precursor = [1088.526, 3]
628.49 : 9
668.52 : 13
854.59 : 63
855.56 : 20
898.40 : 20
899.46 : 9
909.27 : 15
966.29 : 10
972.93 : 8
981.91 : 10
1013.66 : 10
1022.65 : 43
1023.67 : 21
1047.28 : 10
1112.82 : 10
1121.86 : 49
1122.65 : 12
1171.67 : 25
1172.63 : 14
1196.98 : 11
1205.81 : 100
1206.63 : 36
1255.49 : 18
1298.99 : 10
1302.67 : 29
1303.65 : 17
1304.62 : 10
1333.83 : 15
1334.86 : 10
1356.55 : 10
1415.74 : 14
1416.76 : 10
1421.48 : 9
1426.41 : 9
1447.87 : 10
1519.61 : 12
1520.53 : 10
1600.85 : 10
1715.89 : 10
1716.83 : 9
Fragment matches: 1205.81 [y(21)^2+]; 854.59 [b(8)]; 1121.86 [y(19)^2+]; 1022.65 [b(10)]; 1302.67 [y(10)]; 1171.67 [y(9)]; 1023.67 [b(10) isotope]; 855.56 [b(8) isotope]; 898.40 [y(7)]; 1255.49 [y(22)^2+]; 1303.65 [y(10) isotope]; 1333.83 [b(13)]; 909.27 [y(15)^2+]; 1415.74 [y(11)]; 1172.63 [y(9) isotope]; 668.52 [y(5)]; 1519.61 [y(27)^2+]; 1447.87 [b(14)]; 1047.28 [b(20)^2+]; 981.91 [b(19)^2+]; 1416.76 [y(11) isotope]; 966.29 [y(16)^2+]; 1600.85 [y(13)]; 1334.86 [b(13) isotope]; 1356.55 [b(25)^2+]; 1298.99 [b(24)^2+]; 1715.89 [y(14)]; 1426.41 [y(25)^2+]; 899.46 [y(7) isotope]; 1716.83 [y(14) isotope]
Candidate: LIGEKVDVPAPDVNTN[Deamidated]GQIMSWMVDEYNK
Conf.: fairly confident, 90%
PTMs: deamidation on N16; Theoretical neutral mass: 3262.5526 Da; Bonds covered: 15 of 28; Observed mass: 3262.556 Da

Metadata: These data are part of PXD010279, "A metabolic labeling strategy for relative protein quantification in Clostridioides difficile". The origin of the sample is Clostridioides difficile 630. Recorded for this sample: strain: 630Δerm; material: cells; extract: cytosolic protein fraction; medium: brain heart infusion (BHI) complex medium; time: late exponential phase; internal standard: 15N-labelled cells grown on 15N-CDCM. For digestion, trypsin was used. Measured on LTQ Orbitrap Velos (CID). Fragments were measured at unit resolution, so match them within 0.5 m/z.